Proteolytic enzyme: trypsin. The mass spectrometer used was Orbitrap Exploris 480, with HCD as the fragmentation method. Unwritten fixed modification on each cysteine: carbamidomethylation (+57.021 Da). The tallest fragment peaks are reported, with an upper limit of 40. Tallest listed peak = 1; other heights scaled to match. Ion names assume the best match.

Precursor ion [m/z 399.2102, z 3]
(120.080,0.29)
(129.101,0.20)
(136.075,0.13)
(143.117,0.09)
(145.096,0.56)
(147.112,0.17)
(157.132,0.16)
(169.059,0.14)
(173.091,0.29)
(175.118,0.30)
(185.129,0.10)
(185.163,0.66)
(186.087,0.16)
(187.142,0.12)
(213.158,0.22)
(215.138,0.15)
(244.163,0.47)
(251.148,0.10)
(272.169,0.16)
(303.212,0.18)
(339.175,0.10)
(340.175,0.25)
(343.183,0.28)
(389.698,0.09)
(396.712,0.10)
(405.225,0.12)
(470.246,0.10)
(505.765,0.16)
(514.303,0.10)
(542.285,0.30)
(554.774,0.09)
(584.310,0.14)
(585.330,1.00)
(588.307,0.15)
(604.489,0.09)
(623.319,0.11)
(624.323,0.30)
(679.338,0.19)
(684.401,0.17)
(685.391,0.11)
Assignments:
175.118 y1 +R
405.225 y3 +MV
542.285 y4 +H
679.338 y5 +H
340.175 y5²⁺
396.712 y6²⁺ +L
470.246 y7²⁺ +F
505.765 y8²⁺ +A
186.087 b2 +AN
169.059 b2-NH3
120.080 imm. F
Candidates:
1. ANAFLHHMVR [high, 99%]
Elemental formula: C53H82N18O12S | Theoretical neutral mass: 1194.6080 Da | Error: +0.6 ppm | Matched intensity: 25% | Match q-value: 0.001 | Order not shown by the fragments: A1-N2, M8-V9